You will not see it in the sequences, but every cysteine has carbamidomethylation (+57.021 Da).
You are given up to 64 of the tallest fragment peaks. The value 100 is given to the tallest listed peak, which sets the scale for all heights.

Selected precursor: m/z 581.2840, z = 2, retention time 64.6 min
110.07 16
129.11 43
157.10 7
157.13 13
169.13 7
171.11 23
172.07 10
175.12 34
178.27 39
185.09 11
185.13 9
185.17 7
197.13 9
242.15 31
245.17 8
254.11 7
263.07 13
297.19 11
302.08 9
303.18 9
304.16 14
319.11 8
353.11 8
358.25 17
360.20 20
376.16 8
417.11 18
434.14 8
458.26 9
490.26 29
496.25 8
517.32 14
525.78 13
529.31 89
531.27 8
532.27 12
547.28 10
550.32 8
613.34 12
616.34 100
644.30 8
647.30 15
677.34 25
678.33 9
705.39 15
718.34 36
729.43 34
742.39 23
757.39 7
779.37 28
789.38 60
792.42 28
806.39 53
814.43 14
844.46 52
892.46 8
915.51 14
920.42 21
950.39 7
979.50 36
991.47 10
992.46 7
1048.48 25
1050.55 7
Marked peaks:
- 175.12: y1 +R
- 304.16: y2 +E
- 532.27: y4 +EV
- 647.30: y5 +D
- 718.34: y6 +A
- 789.38: y7 +A
- 920.42: y8 +M
- 1048.48: y10 +GA
- 171.11: b2 +LG
- 242.15: b3 +A
Candidates, best first: {"LGAMAADEVER": "99%"}
Molecular formula: C47H80N14O18S
Theoretical neutral mass: 1160.5496 Da
Mass error: +3.3 ppm
Share of listed intensity explained: 21%
Bond coverage: 9 of 10
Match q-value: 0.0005
Protein match: Probable D-2-hydroxyacid dehydrogenase protein (RHE_CH00076, Q2KE34)
Position in protein: 306-316
Taxon: Rhizobium etli
Order not fixed by the main ion series: E8-V9
Looks chimeric with: GNM[Oxidation]DLSPSGIR, charge 2, m/z 581.78; its peaks: b2 172.07, b3 319.11, b4 434.14, y5 529.31, y6 616.34, y7 729.43, y8 844.46

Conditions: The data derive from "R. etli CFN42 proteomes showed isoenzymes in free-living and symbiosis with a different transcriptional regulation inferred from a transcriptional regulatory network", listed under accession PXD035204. Biological source: Rhizobium etli CFN 42. Protease: trypsin. Fragmentation: HCD; instrument: LTQ.